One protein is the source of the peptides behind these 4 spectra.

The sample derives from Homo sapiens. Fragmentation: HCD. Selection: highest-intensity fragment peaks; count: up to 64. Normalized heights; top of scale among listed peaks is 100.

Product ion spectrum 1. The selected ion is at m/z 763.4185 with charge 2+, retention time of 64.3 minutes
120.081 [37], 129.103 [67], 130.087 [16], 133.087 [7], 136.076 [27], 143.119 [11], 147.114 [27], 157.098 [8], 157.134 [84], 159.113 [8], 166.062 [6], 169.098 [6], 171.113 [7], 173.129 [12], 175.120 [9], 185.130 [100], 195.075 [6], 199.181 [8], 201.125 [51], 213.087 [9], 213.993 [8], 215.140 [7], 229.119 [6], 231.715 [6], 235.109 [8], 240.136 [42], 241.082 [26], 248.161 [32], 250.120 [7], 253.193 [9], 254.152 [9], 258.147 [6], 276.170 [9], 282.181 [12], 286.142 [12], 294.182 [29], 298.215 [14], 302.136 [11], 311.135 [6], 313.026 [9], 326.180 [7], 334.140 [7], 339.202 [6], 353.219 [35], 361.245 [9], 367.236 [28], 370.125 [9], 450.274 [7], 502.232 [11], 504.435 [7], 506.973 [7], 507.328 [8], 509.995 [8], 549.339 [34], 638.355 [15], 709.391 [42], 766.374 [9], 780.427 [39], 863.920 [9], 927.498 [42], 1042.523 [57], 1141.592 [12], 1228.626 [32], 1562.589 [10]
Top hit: ALISVDFAANYLTK
Probability correct: 0.99
Other candidates: nothing close
Marked peaks: imm(F) (120.081) | y(1)-H2O (129.103) | y(1)-NH3 (130.087) | imm(Y) (136.076) | y(1) (147.114) | a(2) (157.134) | int IS-CO (173.129) | b(2) (185.130) | int IS (201.125) | int LT (215.140) | y(2) (248.161) | b(3) (298.215) | int SVD (302.136) | int DFA (334.140) | y(3) (361.245) | b(4)-H2O (367.236) | y(5) (638.355) | y(6) (709.391) | y(7) (780.427) | y(8) (927.498) | y(9) (1042.523) | y(10) (1141.592) | y(11) (1228.626)

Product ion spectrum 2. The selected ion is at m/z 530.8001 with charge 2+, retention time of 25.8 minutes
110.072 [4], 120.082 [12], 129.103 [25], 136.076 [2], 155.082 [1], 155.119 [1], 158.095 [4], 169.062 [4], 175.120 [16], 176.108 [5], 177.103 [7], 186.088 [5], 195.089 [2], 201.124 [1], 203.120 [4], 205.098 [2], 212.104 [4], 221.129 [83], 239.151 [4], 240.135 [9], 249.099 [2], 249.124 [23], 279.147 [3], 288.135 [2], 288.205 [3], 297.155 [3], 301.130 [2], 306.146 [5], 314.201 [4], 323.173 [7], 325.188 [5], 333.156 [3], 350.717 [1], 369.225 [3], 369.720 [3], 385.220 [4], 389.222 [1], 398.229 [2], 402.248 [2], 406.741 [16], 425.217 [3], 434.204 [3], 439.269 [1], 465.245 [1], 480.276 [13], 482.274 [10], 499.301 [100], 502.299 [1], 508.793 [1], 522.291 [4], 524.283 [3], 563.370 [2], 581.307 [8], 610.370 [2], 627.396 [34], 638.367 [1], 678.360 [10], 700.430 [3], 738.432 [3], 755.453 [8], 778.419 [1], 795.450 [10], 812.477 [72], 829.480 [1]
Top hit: TFGQKPNLR
Probability correct: 0.99
Other candidates: nothing close
Marked peaks: imm(F) (120.082) | y(1)-NH3 (158.095) | y(1) (175.120) | int FG-CO (177.103) | int GQ (186.088) | int FG (205.098) | int PN (212.104) | a(2) (221.129) | b(2) (249.124) | b(3)-H2O (288.135) | y(2) (288.205) | b(3) (306.146) | y(5)++ (314.201) | int PNL (325.188) | int FGQ (333.156) | y(6)-NH3++ (369.720) | y(3)-NH3 (385.220) | y(7)-NH3++ (398.229) | y(3) (402.248) | y(7)++ (406.741) | b(4) (434.204) | y(8)++ (480.276) | y(4)-NH3 (482.274) | y(4) (499.301) | precursor-NH3++ (522.291) | y(5)-NH3 (610.370) | y(5) (627.396) | y(6)-NH3 (738.432) | y(6) (755.453) | y(7)-NH3 (795.450) | y(7) (812.477)

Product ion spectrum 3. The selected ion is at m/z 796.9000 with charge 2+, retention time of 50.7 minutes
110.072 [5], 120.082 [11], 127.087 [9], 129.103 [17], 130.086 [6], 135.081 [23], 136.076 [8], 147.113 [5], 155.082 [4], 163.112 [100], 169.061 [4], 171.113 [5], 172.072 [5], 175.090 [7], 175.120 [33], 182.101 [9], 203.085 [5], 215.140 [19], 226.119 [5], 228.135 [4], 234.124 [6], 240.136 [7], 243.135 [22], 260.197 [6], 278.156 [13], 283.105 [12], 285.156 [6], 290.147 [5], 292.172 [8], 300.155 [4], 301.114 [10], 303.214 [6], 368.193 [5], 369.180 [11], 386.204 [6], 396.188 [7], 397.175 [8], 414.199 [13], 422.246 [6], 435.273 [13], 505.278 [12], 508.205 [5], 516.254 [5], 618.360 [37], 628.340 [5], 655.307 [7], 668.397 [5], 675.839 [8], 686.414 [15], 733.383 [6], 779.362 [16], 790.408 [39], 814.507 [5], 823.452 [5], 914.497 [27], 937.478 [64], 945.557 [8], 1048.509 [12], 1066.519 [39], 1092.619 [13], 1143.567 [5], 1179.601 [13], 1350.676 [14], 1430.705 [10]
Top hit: IEGNLEFGDISKDR
Probability correct: 0.99
Other candidates: nothing close
Marked peaks: imm(F) (120.082) | int GN (172.072) | y(1) (175.120) | a(2) (215.140) | int NL (228.135) | b(2) (243.135) | int EGN-H2O (283.105) | int GNL (285.156) | y(2) (290.147) | b(3) (300.155) | int EGN (301.114) | a(4) (386.204) | b(4)-H2O (396.188) | b(4)-NH3 (397.175) | b(4) (414.199) | y(4) (505.278) | y(5) (618.360) | y(12)++ (675.839) | y(6) (733.383) | y(7) (790.408) | y(8) (937.478) | y(9)-H2O (1048.509) | y(9) (1066.519) | y(10) (1179.601) | y(12) (1350.676)

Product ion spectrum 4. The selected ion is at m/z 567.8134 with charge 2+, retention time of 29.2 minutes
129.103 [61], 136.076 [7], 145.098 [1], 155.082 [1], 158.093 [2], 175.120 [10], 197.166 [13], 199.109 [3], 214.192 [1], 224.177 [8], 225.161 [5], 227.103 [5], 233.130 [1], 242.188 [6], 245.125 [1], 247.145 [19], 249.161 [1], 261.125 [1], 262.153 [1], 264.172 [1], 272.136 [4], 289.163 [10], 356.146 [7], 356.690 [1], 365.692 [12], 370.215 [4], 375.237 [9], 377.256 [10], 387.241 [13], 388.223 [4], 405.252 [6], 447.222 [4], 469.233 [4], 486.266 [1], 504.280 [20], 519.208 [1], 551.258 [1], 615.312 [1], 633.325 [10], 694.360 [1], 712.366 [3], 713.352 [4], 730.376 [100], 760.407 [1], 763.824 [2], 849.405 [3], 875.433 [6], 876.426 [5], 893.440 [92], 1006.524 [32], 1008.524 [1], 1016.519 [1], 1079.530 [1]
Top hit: KIYPEELSR
Probability correct: 0.99
Other candidates: nothing close
Marked peaks: imm(Y) (136.076) | y(1)-NH3 (158.093) | y(1) (175.120) | int PE-CO (199.109) | a(2) (214.192) | b(2)-H2O (224.177) | b(2)-NH3 (225.161) | int PE (227.103) | int YP-CO (233.130) | b(2) (242.188) | y(2)-NH3 (245.125) | int YP (261.125) | y(2) (262.153) | int PEE (356.146) | y(6)-H2O++ (356.690) | y(6)++ (365.692) | y(3) (375.237) | a(3) (377.256) | b(3)-H2O (387.241) | b(3)-NH3 (388.223) | b(3) (405.252) | y(7)++ (447.222) | int PEEL (469.233) | y(4)-H2O (486.266) | y(4) (504.280) | int YPEE (519.208) | y(5)-H2O (615.312) | y(5) (633.325) | y(6)-H2O (712.366) | y(6)-NH3 (713.352) | y(6) (730.376) | y(7)-H2O (875.433) | y(7) (893.440) | y(8) (1006.524)

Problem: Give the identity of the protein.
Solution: Podocan (PODN, Q7Z5L7).

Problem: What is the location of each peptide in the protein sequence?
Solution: KIYPEELSR (110-118), ALISVDFAANYLTK (168-181), TFGQKPNLR (186-194), IEGNLEFGDISKDR (579-592).

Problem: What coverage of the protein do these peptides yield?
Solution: Sequence coverage is 8% (46 of 613 residues).